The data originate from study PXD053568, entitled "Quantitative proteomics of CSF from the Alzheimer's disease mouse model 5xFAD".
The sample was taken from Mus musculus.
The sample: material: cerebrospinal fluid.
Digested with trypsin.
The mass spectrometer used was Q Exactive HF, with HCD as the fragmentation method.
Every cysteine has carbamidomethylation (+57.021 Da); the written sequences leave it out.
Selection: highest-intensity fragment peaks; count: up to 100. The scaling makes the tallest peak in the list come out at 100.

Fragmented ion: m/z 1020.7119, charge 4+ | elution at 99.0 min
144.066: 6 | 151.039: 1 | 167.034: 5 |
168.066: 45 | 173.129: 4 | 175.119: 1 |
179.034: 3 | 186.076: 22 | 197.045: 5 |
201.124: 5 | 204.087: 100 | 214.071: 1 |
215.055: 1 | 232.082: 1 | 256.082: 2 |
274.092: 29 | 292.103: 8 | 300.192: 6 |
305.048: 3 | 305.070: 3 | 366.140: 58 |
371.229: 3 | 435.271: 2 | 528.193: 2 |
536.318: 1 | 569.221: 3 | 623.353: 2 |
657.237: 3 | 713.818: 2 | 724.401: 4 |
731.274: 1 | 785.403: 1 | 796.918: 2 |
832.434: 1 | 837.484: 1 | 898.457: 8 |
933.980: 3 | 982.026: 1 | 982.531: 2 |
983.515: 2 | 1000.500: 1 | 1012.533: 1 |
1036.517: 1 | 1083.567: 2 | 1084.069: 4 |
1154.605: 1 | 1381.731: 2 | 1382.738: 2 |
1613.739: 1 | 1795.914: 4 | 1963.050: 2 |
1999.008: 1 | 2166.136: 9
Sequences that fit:
1) TVVAPSTEGGLN(+2116.76)LTSTFLR, probability 0.90
Molecular formula: C167H275N29O87
Theoretical neutral mass: 4078.7986 Da
Intensity explained: 85%
Cleavages seen: 11 of 18
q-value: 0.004
Protein: Prostaglandin-H2 D-isomerase (Ptgds, O09114)
Measured neutral mass: 4078.818 Da
Order taken from the database: T1-V2, P5-E8, G9-L11, F17-L18
Labelled peaks: 175.12 [y1+ +R]; 435.27 [y3+ +FL]; 536.32 [y4+ +T]; 623.35 [y5+ +S]; 724.40 [y6+ +T]; 837.48 [y7+ +L]; 796.92 [y15++]; 832.43 [y16++ +A]; 201.12 [b2+ +TV]; 300.19 [b3+ +V]; 371.23 [b4+ +A]; 785.40 [b8+]; 1012.53 [b11+ +GGL]; 173.13 [a2+]; 144.07 [HexNAc fragment]; 168.07 [HexNAc-2H2O]; 186.08 [HexNAc-H2O]; 204.09 [HexNAc]; 274.09 [NeuAc-H2O]; 292.10 [NeuAc]; 366.14 [HexHexNAc]; 528.19 [Hex2HexNAc]; 657.24 [HexHexNAcNeuAc]; 982.03 [Y0++]; 1083.57 [Y1++]; 1963.05 [Y0+]; 2166.14 [Y1+]; 982.53 [Y0++ 13C]; 1084.07 [Y1++ 13C]